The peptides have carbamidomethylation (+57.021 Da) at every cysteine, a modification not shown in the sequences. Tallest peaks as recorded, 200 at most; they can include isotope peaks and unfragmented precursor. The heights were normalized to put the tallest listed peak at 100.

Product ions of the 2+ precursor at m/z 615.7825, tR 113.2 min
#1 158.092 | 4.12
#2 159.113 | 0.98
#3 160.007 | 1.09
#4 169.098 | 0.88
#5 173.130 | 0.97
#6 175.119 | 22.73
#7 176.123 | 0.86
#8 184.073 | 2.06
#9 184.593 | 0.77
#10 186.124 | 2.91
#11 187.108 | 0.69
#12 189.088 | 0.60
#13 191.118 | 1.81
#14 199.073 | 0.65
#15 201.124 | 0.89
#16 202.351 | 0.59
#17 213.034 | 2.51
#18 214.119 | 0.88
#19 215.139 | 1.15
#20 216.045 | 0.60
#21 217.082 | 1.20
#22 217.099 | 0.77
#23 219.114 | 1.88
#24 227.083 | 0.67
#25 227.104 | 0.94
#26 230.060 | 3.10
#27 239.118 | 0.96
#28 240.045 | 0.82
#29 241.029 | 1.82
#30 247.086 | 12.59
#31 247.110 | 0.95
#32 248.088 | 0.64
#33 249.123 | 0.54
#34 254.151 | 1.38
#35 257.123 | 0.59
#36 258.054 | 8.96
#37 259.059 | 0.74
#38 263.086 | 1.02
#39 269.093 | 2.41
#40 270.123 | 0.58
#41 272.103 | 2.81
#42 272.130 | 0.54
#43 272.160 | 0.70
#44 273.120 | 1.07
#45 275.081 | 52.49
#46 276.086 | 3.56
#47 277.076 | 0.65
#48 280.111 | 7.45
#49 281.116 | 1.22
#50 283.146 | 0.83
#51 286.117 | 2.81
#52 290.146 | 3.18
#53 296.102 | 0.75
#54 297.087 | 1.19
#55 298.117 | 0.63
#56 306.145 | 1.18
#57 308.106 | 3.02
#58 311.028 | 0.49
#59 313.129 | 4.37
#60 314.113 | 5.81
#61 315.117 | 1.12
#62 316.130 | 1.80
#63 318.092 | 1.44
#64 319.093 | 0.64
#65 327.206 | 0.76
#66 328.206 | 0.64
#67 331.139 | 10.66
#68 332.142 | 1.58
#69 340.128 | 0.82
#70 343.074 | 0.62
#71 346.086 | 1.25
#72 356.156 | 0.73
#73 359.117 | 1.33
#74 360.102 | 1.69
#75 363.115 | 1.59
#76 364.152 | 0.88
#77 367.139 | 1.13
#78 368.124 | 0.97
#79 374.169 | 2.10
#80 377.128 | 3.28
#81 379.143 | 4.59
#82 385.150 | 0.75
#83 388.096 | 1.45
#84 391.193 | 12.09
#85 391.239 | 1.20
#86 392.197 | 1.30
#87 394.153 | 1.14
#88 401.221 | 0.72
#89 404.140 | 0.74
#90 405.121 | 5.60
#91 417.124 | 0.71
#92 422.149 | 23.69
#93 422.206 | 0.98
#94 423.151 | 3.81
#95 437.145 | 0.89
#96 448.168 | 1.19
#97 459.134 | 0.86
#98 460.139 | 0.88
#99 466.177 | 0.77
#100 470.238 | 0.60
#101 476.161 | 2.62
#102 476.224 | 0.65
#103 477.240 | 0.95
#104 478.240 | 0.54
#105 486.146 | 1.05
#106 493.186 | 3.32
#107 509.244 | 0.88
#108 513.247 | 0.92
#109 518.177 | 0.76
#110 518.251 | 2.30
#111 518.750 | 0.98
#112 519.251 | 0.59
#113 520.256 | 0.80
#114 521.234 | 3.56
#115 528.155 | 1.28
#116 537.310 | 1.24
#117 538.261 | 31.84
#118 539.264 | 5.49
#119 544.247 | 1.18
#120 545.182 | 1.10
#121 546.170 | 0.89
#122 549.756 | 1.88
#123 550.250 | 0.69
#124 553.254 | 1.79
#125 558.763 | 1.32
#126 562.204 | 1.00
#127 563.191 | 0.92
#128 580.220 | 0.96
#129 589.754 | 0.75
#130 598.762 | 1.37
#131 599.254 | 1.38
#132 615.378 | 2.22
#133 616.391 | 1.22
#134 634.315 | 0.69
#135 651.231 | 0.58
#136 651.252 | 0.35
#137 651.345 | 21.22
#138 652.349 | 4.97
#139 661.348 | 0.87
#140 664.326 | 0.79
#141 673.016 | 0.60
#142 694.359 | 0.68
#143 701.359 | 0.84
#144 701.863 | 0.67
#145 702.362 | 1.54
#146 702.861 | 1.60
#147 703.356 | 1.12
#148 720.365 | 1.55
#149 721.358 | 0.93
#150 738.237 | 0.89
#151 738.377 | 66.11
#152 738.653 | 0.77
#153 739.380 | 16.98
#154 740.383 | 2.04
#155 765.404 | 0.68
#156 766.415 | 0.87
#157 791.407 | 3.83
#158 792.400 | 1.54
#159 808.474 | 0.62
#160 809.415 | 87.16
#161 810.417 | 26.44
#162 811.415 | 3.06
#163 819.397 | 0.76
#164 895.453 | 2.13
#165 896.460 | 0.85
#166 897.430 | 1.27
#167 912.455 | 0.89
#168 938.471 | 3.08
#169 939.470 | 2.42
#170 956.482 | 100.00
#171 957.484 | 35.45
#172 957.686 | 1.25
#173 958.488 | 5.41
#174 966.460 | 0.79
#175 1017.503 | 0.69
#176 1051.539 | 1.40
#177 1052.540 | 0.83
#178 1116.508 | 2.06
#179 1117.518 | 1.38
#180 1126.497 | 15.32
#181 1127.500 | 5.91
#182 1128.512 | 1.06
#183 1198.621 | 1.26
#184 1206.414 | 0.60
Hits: {"NCFASLFTDR": "secure, 99%"}
Mods: only the fixed ones
Chemical formula: C53H79N15O17S
Calculated mass: 1229.5499 Da
Mass error: +0.4 ppm
Bonds covered: 9 of 9
From protein: Phosphoenolpyruvate synthase (ppsA, O67899)
Taxon: Aquifex aeolicus
Observed mass: 1229.550 Da
Marked peaks: y1 = 175.119, y2 = 290.146, y3 = 391.193, y4 = 538.261, y5 = 651.345, y6 = 738.377, y7 = 809.415, y8 = 956.482, y9 = 1116.508, y9²⁺ = 558.763, b2 = 275.081, b3 = 422.149, b4 = 493.186, b5 = 580.220, y1-NH3 = 158.092, y2-NH3 = 273.120, y3-NH3 = 374.169, y4-H2O = 520.256, y4-NH3 = 521.234, y5-NH3 = 634.315, y6-H2O = 720.365, y7-H2O = 791.407, y8-H2O = 938.471, y9-H2O²⁺ = 549.756, y9-NH3²⁺ = 550.250, b2-NH3 = 258.054, b3-H2O = 404.140, b3-NH3 = 405.121, b4-NH3 = 476.161, b5-H2O = 562.204, b5-NH3 = 563.191, a2 = 247.086, a3 = 394.153, int(SL-CO) = 173.130, int(TD-CO) = 189.088, int(FA-CO) = 191.118, int(SL) = 201.124, int(TD) = 217.082, int(FA) = 219.114, int(FT) = 249.123, int(ASL-H2O) = 254.151, int(ASL) = 272.160, int(CF-CO) = 280.111, int(FAS) = 306.145, int(CF) = 308.106, int(FTD) = 364.152, int(CFA) = 379.143, int(CFAS) = 466.177, y1 iso1 = 176.123, a2 iso1 = 248.088, b2-NH3 iso1 = 259.059, b2 iso1 = 276.086, int(CF-CO) iso1 = 281.116, y3 iso1 = 392.197, b3 iso1 = 423.151, y4 iso1 = 539.264, y5 iso1 = 652.349, y6 iso1 = 739.380, y6 iso2 = 740.383, y7 iso1 = 810.417, y7 iso2 = 811.415, y8-H2O iso1 = 939.470, y8 iso1 = 957.484, y8 iso2 = 958.488, y9 iso1 = 1117.518

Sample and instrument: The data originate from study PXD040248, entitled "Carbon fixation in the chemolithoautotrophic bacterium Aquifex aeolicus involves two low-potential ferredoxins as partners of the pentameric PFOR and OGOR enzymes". This sample is of Aquifex aeolicus origin. The sample: strain: VF5; material: cells; medium: SME mineral medium with H2/CO2 and thiosulfate; time: late exponential phase; extract: soluble fraction. The enzyme used for digestion was trypsin. Precursors were fragmented using HCD; instrument: Q Exactive.